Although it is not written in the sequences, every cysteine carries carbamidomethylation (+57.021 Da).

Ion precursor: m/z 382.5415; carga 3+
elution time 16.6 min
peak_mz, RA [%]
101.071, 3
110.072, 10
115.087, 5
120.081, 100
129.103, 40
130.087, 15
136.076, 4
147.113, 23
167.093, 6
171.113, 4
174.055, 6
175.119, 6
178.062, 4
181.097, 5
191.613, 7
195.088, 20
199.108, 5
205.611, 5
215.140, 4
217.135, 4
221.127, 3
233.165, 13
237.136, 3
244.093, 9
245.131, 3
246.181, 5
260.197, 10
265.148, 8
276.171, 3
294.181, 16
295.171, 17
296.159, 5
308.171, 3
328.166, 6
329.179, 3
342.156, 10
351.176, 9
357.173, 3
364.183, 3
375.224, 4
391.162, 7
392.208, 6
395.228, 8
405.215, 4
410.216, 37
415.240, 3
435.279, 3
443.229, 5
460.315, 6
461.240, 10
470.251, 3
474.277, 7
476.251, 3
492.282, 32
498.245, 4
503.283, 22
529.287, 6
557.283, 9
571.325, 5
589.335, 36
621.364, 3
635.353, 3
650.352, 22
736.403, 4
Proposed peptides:
#1 SKGHFPPTFK - almost certain
PTMs: none
Chemical formula: C55H80N14O13
Calculated mass: 1144.6029 Da
Precursor error: -0.2 ppm
Bond coverage: 6 of 9
Taxon: Vibrio cholerae
Observed mass: 1144.603 Da
Residues the ladder does not order: S1-H4
Fragment ions:
immonium H: 110.072
immonium F: 120.081
y1-H2O: 129.103
y1-NH3: 130.087
y1: 147.113
GH-CO internal: 167.093
GH internal: 195.088
b2-NH3: 199.108
b4++: 205.611
FP-CO internal: 217.135
FP internal: 245.131
y2-H2O: 276.171
y2: 294.181
y5++: 295.171
PPT internal: 296.159
GHF internal: 342.156
b4-H2O: 392.208
y3: 395.228
b4: 410.216
FPPT internal: 443.229
KGHF internal: 470.251
y4: 492.282
a5: 529.287
b5: 557.283
y5-H2O: 571.325
y5: 589.335
y6: 736.403

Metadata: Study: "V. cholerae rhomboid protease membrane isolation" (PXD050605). The sample under study is from Vibrio cholerae O1 biovar El Tor str. N16961. The sample: strain: N16961; material: membrane fraction; fraction: gel band 10. The digest was prepared with trypsin. The experiment used Orbitrap Fusion Lumos as its mass spectrometer.